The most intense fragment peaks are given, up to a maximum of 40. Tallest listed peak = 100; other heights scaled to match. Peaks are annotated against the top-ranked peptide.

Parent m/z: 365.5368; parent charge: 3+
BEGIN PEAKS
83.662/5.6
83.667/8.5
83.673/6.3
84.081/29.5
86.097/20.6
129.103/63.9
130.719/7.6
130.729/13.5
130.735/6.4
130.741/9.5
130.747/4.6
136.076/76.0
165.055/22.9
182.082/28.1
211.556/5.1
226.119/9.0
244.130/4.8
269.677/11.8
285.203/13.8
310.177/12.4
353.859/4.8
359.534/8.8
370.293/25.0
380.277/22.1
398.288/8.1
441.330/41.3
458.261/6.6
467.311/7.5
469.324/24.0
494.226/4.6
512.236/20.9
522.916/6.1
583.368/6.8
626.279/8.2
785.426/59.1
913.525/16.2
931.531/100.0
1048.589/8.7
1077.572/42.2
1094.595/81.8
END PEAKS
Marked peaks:
* 84.081 = immonium K-NH3
* 86.097 = immonium L/I
* 136.076 = immonium Y
* 182.082 = y1
* 244.130 = internal DK
* 285.203 = b2
* 310.177 = y2
* 359.534 = precursor-H2O+++
* 370.293 = a3
* 380.277 = b3-H2O
* 398.288 = b3
* 441.330 = a4
* 469.324 = b4
* 494.226 = y4-H2O
* 512.236 = y4
* 583.368 = b5
* 626.279 = y5
* 785.426 = b7
* 913.525 = b8
* 1094.595 = precursor
Rank 1: RKIANSDKY - high, 99%
Molecular formula: C47H79N15O15; Precursor error: +0.5 ppm; Matched intensity: 59%; Bonds covered: 6 of 8; Source protein: Lysine-specific demethylase 4A (KDM4A, O75164)

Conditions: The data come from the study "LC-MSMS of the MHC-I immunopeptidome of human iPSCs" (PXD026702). The specimen is from Homo sapiens. Digestion enzyme: none used. The measurements were made on Q Exactive HF.